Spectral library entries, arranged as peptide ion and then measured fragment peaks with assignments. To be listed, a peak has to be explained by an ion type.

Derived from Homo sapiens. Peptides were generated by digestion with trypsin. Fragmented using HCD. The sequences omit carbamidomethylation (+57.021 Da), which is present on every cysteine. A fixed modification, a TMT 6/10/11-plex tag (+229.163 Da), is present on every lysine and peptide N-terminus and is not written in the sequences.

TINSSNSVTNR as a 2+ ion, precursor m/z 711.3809
peak(158.092, 131)[y_1-NH3] peak(175.119, 498)[y_1] peak(202.082, 102)[int. NS] peak(230.170, 999)[tag ion]
peak(272.135, 154)[y_2-NH3] peak(303.223, 209)[a_1] peak(331.218, 531)[b_1] peak(373.183, 127)[y_3-NH3]
peak(390.210, 98)[y_3] peak(416.306, 131)[a_2] peak(444.301, 176)[b_2] peak(558.346, 181)[b_3]
peak(645.376, 122)[b_4] peak(702.377, 251)[p-H2O++] peak(702.869, 370)[p-NH3++] peak(732.410, 210)[b_5]
peak(846.456, 253)[b_6] peak(864.414, 176)[y_8] peak(905.487, 117)[a_7] peak(915.472, 174)[b_7-H2O]
peak(933.484, 357)[b_7] peak(978.461, 356)[y_9] peak(1032.550, 161)[b_8] peak(1091.543, 374)[y_10]
How sure: very strong

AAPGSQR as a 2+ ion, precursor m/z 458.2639
peak(112.087, 143)[imm. R-NH3] peak(158.093, 245)[y_1-NH3] peak(175.119, 999)[y_1] peak(226.119, 151)[int. APG]
peak(230.170, 720)[tag ion] peak(273.213, 156)[a_1] peak(301.208, 325)[b_1] peak(344.249, 140)[a_2]
peak(370.172, 70)[int. PGSQ] peak(372.245, 549)[b_2] peak(449.259, 129)[p-H2O++] peak(449.752, 201)[p-NH3++]
peak(526.319, 381)[b_4] peak(527.257, 226)[y_5-NH3] peak(544.284, 286)[y_5] peak(585.358, 163)[a_5]
peak(595.340, 109)[b_5-H2O] peak(598.293, 68)[y_6-NH3] peak(613.351, 225)[b_5] peak(615.322, 182)[y_6]
How sure: very strong